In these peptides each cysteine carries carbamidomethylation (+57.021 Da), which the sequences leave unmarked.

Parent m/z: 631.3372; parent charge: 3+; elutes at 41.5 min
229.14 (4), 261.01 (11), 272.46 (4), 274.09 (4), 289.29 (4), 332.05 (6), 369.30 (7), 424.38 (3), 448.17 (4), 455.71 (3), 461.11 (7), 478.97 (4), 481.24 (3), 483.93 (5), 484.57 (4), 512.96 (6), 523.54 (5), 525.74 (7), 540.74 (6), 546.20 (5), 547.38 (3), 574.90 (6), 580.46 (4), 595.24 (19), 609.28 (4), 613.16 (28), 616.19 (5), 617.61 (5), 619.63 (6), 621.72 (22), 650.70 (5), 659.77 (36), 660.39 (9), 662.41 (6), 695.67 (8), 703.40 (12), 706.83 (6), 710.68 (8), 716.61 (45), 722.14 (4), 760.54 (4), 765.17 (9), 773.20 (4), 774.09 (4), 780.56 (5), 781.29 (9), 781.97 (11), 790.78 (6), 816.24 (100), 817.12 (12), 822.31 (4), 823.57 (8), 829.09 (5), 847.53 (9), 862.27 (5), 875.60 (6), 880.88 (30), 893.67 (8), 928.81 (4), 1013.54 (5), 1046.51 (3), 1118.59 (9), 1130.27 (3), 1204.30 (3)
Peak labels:
1118.59	y9
595.24	y10^2
659.77	y11^2
716.61	y12^2
781.29	y13^2
816.24	y14^2
880.88	y15^2
261.01	b2
332.05	b3
461.11	b4
703.40	b6
621.72	b11-H2O^2
Best candidate: MEAELEAPYILITDRK (0.90)
Formula: C84H138N20O27S; Calculated monoisotopic mass: 1890.9761 Da; Error: +7.2 ppm; Explained intensity: 50%; Bonds covered: 7 of 15; From protein: Chaperonin GroEL (groEL, A0A2T5I8C0); Protein's organism: Trichococcus patagoniensis; Precursor neutral mass: 1890.990 Da

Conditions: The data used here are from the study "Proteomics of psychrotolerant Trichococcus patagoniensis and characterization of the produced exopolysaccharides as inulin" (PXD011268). The sample originates from Trichococcus patagoniensis. Sample conditions: strain: DSM 18806T; material: cells; treatment: growth at 30 °C; extract: French press lysate, in-gel tryptic digest; fraction: gel slice b. The peptides come from proteins digested with trypsin. How were the spectra acquired? On LTQ Orbitrap, using CID. The fragment scans are low resolution (about ±0.5 m/z).